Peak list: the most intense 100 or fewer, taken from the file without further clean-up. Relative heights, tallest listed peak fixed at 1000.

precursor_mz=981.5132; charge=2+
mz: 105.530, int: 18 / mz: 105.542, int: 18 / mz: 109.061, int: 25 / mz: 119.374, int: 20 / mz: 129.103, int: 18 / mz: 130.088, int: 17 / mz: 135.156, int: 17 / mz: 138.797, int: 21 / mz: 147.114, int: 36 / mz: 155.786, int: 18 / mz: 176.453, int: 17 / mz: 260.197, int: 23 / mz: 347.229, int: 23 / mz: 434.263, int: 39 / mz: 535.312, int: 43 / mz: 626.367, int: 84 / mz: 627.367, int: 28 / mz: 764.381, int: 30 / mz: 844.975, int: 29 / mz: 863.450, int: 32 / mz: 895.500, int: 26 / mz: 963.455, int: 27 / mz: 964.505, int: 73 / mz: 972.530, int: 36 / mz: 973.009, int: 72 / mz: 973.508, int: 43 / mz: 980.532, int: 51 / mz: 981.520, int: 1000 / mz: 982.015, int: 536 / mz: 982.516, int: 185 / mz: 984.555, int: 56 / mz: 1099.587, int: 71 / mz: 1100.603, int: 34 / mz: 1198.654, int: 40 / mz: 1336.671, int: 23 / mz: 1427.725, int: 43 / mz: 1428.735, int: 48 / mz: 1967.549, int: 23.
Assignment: RQLIDSGTIDVNDTSSLK, probability 0.99
Mods: none
Formula: C81H140N24O32
Mass error: +2.7 ppm
Cleavages seen: 9 of 17
Protein's organism: Saccharomyces cerevisiae
Measured neutral mass: 1961.012 Da
Order taken from the database: R1-D5, S6-I9, N12-D13
Peak annotations:
- 129.10: y1-H2O+
- 130.09: y1-NH3+
- 147.11: y1+
- 260.20: y2+
- 347.23: y3+
- 434.26: y4+
- 535.31: y5+
- 626.37: b5+
- 627.37: b5+ M+1
- 764.38: y7+
- 863.45: y8+
- 973.01: p-NH3++
- 973.51: p-NH3++ M+1
- 981.52: p++
- 982.02: p++ M+1
- 982.52: p++ M+2
- 984.56: b9+
- 1099.59: b10+
- 1198.65: b11+
- 1336.67: y13+
- 1427.73: b13+
- 1428.74: b13+ M+1

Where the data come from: Sample organism: Saccharomyces cerevisiae. The peptides result from digestion with trypsin. Fragmentation mode: HCD.